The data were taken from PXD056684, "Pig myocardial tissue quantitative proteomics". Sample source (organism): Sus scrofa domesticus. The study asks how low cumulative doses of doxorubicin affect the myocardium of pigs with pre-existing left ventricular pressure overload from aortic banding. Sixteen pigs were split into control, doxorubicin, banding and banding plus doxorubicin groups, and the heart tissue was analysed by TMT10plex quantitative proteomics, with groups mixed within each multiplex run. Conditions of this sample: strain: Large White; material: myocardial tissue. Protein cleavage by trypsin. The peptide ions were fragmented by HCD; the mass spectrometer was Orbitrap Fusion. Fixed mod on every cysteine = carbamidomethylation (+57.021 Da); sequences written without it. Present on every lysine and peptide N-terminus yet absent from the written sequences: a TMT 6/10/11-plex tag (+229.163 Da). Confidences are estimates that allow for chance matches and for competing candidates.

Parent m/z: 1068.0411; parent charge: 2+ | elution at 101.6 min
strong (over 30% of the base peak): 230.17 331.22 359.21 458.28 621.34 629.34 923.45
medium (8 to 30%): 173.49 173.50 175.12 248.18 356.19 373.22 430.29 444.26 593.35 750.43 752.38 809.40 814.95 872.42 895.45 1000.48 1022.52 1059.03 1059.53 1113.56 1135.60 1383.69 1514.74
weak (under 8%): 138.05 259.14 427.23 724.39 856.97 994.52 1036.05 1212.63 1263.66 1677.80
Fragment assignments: 175.12 y1, 230.17 cleaved tag, 259.14 y2-NH3, 331.22 a1, 356.19 y3-NH3, 359.21 b1, 373.22 y3, 427.23 y4-NH3, 430.29 a2, 444.26 y4, 458.28 b2, 593.35 a3, 621.34 b3, 629.34 y6, 724.39 a4, 752.38 b4, 809.40 b5, 872.42 y9, 895.45 a6, 923.45 b6, 994.52 a7, 1000.48 y10, 1022.52 b7, 1059.03 precursor-H2O(2+), 1059.53 precursor-NH3(2+), 1113.56 y11, 1135.60 b8, 1212.63 y12, 1263.66 b9, 1383.69 y14, 1514.74 y15, 1677.80 y16
First choice: EVYMGNVLQGGEGQAPTR (confidence 99%)
Modified residues: only the fixed ones | Molecular formula: C88[13C]4H148N25[15N]O30S | Intensity explained: 92% | Cleavages seen: 13 of 17 | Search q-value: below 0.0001 | Precursor neutral mass: 2134.068 Da